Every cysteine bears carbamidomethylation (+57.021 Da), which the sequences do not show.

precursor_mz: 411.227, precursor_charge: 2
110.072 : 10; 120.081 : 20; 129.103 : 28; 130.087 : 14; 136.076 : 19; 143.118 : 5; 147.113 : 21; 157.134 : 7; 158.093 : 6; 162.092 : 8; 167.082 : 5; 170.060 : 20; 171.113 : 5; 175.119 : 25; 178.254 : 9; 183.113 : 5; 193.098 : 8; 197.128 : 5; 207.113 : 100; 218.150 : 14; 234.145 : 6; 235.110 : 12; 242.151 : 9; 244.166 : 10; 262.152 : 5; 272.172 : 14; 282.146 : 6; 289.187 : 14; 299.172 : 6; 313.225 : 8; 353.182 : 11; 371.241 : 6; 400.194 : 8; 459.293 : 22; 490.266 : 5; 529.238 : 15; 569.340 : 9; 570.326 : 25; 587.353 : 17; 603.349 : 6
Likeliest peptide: SFQGLAAK, probable, 90%
Modifications: none; Cleavages seen: 5 of 7; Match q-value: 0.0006; Taxon: Moorella thermoacetica; Residues the ladder does not order: S1-F2, G4-L5
Fragment ions: 207.113 a2 | 129.103 y1-18 | 570.326 y6-17 | 459.293 y5 | 147.113 y1 | 120.081 immonium F | 587.353 y6 | 289.187 y3 | 218.150 y2 | 130.087 y1-17 | 235.110 b2 | 242.151 int(GLA) | 299.172 int(QGL) | 143.118 int(GL-28) | 171.113 int(GL)

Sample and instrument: The sample was obtained from Moorella thermoacetica ATCC 39073. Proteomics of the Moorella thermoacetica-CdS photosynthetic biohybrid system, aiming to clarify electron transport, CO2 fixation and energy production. Sample conditions: strain: ATCC 39073. Digestion of the proteins employed trypsin. Instrument: Orbitrap Fusion Lumos; fragmentation: HCD.